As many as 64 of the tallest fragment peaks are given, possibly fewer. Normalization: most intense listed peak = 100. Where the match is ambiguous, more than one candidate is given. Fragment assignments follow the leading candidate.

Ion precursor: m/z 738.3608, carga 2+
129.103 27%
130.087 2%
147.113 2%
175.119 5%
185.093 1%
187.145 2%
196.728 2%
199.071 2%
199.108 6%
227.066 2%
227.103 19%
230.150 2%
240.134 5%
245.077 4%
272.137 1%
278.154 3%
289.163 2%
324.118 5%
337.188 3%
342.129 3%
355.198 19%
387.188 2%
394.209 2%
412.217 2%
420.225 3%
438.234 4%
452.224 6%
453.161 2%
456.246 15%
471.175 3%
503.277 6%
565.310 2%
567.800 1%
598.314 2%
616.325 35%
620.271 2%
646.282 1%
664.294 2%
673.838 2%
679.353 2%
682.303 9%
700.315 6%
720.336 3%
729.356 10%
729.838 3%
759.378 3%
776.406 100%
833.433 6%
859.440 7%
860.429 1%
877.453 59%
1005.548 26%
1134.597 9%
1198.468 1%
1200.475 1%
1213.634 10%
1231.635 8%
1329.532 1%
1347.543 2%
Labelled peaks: y1 175.119; internal TP 199.108; b2-H2O 227.066; internal PE 227.103; internal KT 230.150; b2 245.077; y2-NH3 272.137; y2 289.163; b3-H2O 324.118; internal PEK-H2O 337.188; b3 342.129; internal PEK 355.198; y3 452.224; b4-H2O 453.161; internal PEKT 456.246; b4 471.175; y8 2+ 503.277; y4 565.310; y9 2+ 567.800; y10 2+ 616.325; y11 2+ 673.838; y5 679.353; b6-H2O 682.303; b6 700.315; parent-H2O 2+ 729.356; y6-NH3 759.378; y6 776.406; y7-H2O 859.440; y7-NH3 860.429; y7 877.453; y8 1005.548; y9 1134.597; y10-H2O 1213.634; y10 1231.635
Peptide: EDPEKTPNIYNR (99%)
Modifications: none; Explained intensity: 83%; Cleavages seen: 11 of 11; From protein: DNA ligase (SMACR_00082, A0A8S8ZKB7); Organism: Sordaria macrospora; Observed mass: 1474.707 Da

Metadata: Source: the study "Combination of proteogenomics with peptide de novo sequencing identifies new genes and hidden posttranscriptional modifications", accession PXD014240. Sample from Sordaria macrospora. Sample conditions: strain: R19027 (wild type); genotype: wild type; genome: PRJNA391581; material: mycelium; time: 7 days; medium: BMM liquid medium; method: trypsin digestion, pH 8. Protease for the digest: trypsin.